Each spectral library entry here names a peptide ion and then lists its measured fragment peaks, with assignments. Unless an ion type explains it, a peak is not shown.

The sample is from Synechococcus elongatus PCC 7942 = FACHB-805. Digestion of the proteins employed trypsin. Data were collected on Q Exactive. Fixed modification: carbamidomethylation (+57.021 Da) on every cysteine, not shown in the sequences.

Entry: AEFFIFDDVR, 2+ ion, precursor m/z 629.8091
120.0810,1.000 "Imm-F" | 274.1871,0.648 "y2" | 201.0869,0.486 "b2" | 173.0920,0.295 "a2" | 764.3935,0.262 "y6" |
651.3088,0.252 "y5" | 175.1189,0.216 "y1" | 267.1489,0.203 "int(FF-CO)" | 102.0555,0.170 "Imm-E" | 348.1552,0.154 "b3" |
911.4610,0.135 "y7" | 389.2141,0.098 "y3" | 295.1437,0.092 "int(FF)" | 1058.5309,0.084 "y8" | 504.2408,0.053 "y4" |
158.0923,0.045 "y1-NH3"
Match confidence: very strong